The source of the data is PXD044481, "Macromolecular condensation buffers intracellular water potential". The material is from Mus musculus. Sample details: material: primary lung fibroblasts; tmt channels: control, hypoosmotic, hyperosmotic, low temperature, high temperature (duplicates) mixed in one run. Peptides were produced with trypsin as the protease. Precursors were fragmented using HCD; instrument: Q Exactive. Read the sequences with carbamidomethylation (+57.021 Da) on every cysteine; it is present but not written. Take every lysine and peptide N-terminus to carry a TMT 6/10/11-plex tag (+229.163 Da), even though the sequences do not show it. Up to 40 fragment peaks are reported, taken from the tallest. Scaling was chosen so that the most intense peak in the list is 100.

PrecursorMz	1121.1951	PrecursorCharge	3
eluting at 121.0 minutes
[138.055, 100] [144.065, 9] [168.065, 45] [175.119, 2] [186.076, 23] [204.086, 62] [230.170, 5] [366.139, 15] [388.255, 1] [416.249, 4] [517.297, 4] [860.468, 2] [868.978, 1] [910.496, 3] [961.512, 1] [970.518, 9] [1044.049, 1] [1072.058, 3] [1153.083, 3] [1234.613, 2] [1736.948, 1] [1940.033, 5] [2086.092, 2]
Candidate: WTPLNSSTIIGYR, glycosylated (about 1623 Da of glycan, composition uncertain), taking the precursor as the M+2 isotope peak (0.90)
Precursor neutral mass: 3360.563 Da
Peak labels:
- 175.119: y1
- 416.249: b1
- 517.297: b2
- 910.496: b6-H2O
- 388.255: a1
- 138.055: ox HexNAc fragment
- 144.065: ox HexNAc fragment
- 168.065: ox HexNAc-2H2O
- 186.076: ox HexNAc-H2O
- 204.086: ox HexNAc
- 366.139: ox HexHexNAc
- 868.978: Y0 2+
- 970.518: Y1 2+
- 1072.058: Y2 2+
- 1153.083: Y3 2+
- 1736.948: Y0
- 1940.033: Y1
- 230.170: tag ion